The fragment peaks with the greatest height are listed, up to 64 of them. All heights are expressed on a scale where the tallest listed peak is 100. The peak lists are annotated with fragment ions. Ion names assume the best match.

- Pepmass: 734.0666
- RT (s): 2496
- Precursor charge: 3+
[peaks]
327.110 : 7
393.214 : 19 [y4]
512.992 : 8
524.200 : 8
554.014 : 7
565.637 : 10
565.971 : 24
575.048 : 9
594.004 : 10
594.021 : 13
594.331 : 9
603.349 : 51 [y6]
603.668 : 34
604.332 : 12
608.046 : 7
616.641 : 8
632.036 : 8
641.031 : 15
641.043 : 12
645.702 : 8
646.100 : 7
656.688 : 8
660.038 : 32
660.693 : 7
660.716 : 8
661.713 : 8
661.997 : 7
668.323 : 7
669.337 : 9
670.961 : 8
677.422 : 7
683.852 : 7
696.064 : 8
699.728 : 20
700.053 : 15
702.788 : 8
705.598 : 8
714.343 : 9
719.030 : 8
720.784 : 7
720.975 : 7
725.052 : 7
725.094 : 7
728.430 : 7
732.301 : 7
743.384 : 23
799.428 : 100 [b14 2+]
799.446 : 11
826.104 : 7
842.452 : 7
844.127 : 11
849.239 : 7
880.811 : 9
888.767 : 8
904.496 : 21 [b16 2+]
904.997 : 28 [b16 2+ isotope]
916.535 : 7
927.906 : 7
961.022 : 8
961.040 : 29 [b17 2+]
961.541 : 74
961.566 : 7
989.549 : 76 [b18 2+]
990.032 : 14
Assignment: SKQQTVRLSDGHFIPILGFG (very likely, 90%)
Modifications: none | Elemental formula: C100H158N28O28 | Mass error: -0.9 ppm | Explained intensity: 33% | Bond coverage: 4 of 19 | Taxon: Mus musculus | Measured neutral mass: 2199.178 Da

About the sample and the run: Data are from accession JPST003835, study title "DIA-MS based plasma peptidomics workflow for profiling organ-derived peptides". Material from Mus musculus was analysed. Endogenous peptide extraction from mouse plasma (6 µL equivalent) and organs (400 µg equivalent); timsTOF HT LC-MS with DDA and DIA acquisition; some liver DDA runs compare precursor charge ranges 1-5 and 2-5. Sample conditions: material: liver; extract: endogenous peptide extract. Protease digestion: not performed. Acquisition was done on timsTOF HT.